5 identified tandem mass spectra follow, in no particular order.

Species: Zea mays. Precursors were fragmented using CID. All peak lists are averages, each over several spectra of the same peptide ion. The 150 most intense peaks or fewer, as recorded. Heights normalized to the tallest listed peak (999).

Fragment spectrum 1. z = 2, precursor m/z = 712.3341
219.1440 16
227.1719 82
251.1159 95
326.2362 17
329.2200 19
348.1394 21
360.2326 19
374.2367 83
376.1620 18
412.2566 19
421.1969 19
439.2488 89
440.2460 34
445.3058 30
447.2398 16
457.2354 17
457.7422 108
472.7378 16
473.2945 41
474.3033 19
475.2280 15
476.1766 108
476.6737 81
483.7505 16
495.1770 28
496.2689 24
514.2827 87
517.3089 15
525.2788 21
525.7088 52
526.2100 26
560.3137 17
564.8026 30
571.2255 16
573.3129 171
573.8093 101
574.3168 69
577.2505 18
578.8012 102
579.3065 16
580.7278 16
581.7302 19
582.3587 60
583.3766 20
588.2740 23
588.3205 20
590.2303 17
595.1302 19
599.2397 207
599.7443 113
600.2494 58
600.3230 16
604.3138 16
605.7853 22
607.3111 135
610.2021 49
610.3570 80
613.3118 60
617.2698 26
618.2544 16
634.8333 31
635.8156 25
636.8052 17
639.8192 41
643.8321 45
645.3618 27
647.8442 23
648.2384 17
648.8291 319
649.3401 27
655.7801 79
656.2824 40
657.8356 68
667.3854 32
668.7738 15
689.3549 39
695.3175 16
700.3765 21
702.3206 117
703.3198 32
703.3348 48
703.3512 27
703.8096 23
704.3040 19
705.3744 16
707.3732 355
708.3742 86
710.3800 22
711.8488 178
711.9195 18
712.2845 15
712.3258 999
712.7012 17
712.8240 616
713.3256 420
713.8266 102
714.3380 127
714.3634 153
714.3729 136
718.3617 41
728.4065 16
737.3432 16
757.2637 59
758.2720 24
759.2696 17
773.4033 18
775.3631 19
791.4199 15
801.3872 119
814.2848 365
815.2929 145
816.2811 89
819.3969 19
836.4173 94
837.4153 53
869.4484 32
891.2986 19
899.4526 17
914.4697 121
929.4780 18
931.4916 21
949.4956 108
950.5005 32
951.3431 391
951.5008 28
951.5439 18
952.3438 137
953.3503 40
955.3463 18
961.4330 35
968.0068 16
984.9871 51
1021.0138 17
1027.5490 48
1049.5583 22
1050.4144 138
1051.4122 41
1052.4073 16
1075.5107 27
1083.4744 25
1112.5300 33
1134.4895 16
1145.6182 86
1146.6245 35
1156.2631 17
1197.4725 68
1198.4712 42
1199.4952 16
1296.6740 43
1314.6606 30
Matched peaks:
495.1770  y3 +C[Carbamidomethyl]C[Carbamidomethyl]R
610.2021  y4 +D
757.2637  y5 +F
814.2848  y6 +G
951.3431  y7 +H
476.1766  y7^2
1050.4144  y8 +V
525.7088  y8^2
1197.4725  y9 +F
599.2397  y9^2
655.7801  y10^2 +I
227.1719  b2 +II
374.2367  b3 +F
473.2945  b4 +V
610.3570  b5 +H
667.3854  b6 +G
929.4780  b8 +FD
590.2303  y9-18^2
445.3058  a4
582.3587  a5
703.3348  prec-18^2
703.8096  prec-17^2
712.3258  prec^2
474.3033  b4 iso1
476.6737  y7^2 iso1
526.2100  y8^2 iso1
599.7443  y9^2 iso1
600.2494  y9^2 iso2
656.2824  y10^2 iso1
704.3040  prec-17^2 iso1
712.8240  prec^2 iso1
713.3256  prec^2 iso2
713.8266  prec^2 iso3
758.2720  y5 iso1
759.2696  y5 iso2
815.2929  y6 iso1
952.3438  y7 iso1
953.3503  y7 iso2
1051.4122  y8 iso1
1052.4073  y8 iso2
1198.4712  y9 iso1
What it could be:
1. IIFVHGFDC[Carbamidomethyl]C[Carbamidomethyl]R (firm)
Modifications: carbamidomethylation on C9 and carbamidomethylation on C10 | Calculated mass: 1422.6537 Da | Matched intensity: 50%

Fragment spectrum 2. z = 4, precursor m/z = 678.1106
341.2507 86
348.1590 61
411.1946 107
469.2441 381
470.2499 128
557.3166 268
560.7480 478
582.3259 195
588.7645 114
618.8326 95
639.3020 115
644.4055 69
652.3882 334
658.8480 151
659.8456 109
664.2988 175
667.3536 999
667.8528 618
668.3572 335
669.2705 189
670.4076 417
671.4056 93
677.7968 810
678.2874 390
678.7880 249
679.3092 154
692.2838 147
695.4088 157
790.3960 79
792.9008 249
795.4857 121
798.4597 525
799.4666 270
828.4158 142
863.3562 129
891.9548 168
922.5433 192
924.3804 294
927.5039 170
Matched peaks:
469.2441  y4
582.3259  y5 +I
695.4088  y6 +L
922.5433  y8 +QV
618.8326  y11^2 +ADQ
667.3536  y12^2 +P
891.9548  y16^2
790.3960  y21^3
341.2507  b3 +KVI
557.3166  b5 +ES
670.4076  b6 +I
798.4597  b7 +Q
927.5039  b8 +E
658.8480  y12-17^2
652.3882  b6-18
639.3020  internal-PADQQV
470.2499  y4 iso1
667.8528  y12^2 iso1
668.3572  y12^2 iso2
671.4056  b6 iso1
799.4666  b7 iso1
What it could be:
1. KVIESIQEQASYPADQQVLIHQGK (good)
Modifications: none | Calculated mass: 2708.4133 Da | Matched intensity: 59%

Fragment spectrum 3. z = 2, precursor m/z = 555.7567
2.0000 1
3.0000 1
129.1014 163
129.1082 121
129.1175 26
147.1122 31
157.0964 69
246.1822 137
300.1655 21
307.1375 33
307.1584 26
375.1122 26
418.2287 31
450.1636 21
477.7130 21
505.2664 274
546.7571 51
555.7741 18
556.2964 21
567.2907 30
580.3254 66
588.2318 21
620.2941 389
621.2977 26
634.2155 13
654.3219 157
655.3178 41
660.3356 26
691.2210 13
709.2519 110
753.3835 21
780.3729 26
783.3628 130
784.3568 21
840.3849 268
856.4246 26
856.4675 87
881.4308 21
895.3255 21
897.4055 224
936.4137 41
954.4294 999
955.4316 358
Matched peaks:
147.1122  y1 +K
246.1822  y2 +V
418.2287  y4 +GD
505.2664  y5 +S
620.2941  y6 +D
783.3628  y7 +Y
840.3849  y8 +G
897.4055  y9 +G
954.4294  y10 +G
477.7130  y10^2
157.0964  b2 +GV
936.4137  y10-18
588.2318  b7-18
129.1014  a2
546.7571  prec-18^2
375.1122  internal-DSGD
621.2977  y6 iso1
784.3568  y7 iso1
955.4316  y10 iso1
What it could be:
1. GVGGGYDSGDVK (firm)
Modifications: none | Calculated mass: 1109.4989 Da | Matched intensity: 78%

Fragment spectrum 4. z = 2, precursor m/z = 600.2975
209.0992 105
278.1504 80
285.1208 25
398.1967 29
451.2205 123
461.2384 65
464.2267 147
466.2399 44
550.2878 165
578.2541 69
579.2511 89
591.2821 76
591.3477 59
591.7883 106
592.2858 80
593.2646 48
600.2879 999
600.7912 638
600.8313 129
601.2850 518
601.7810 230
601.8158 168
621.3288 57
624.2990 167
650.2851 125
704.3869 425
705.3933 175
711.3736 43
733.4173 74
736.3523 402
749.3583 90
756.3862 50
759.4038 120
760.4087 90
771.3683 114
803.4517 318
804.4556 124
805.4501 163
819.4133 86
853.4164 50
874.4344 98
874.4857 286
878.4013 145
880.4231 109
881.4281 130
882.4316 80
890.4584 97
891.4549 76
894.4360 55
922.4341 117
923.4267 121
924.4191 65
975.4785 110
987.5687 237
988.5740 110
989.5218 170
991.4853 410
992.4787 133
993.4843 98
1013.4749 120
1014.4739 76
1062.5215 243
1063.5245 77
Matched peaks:
278.1504  y2 +MK
464.2267  y3 +W
579.2511  y4 +D
650.2851  y5 +A
749.3583  y6 +V
878.4013  y7 +E
991.4853  y8 +L
1062.5215  y9 +A
209.0992  b2 +HA
451.2205  b4 +LE
550.2878  b5 +V
621.3288  b6 +A
736.3523  b7 +D
922.4341  b8 +W
894.4360  a8
591.2821  prec-18^2
591.7883  prec-17^2
600.2879  prec^2
592.2858  prec-17^2 iso1
600.7912  prec^2 iso1
601.2850  prec^2 iso2
601.7810  prec^2 iso3
923.4267  b8 iso1
924.4191  b8 iso2
992.4787  y8 iso1
993.4843  y8 iso2
1063.5245  y9 iso1
What it could be:
1. HALEVADWMK (firm)
Modifications: none | Calculated mass: 1198.5805 Da | Matched intensity: 56%

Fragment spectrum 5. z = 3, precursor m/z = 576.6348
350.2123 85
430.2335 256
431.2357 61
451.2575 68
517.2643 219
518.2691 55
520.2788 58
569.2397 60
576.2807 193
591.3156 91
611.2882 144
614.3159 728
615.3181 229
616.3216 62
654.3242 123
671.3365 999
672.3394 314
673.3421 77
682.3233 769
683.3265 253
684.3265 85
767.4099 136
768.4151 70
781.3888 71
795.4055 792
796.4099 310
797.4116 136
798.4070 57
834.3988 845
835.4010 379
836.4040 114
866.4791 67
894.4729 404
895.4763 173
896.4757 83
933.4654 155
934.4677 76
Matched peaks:
430.2335  y4
517.2643  y5 +S
614.3159  y6 +P
671.3365  y7 +G
834.3988  y8 +Y
933.4654  y9 +V
350.2123  b3 +IHV
451.2575  b4 +T
611.2882  b5 +C[Carbamidomethyl]
682.3233  b6 +A
795.4055  b7 +L
894.4729  b8 +V
654.3242  a6
767.4099  a7
866.4791  a8
431.2357  y4 iso1
518.2691  y5 iso1
615.3181  y6 iso1
616.3216  y6 iso2
672.3394  y7 iso1
673.3421  y7 iso2
683.3265  b6 iso1
684.3265  b6 iso2
768.4151  a7 iso1
796.4099  b7 iso1
797.4116  b7 iso2
798.4070  b7 iso3
835.4010  y8 iso1
836.4040  y8 iso2
895.4763  b8 iso1
896.4757  b8 iso2
934.4677  y9 iso1
What it could be:
1. IHVTC[Carbamidomethyl]ALVYGPSPTGR (firm)
Modifications: carbamidomethylation on C5 | Calculated mass: 1726.8825 Da | Matched intensity: 95%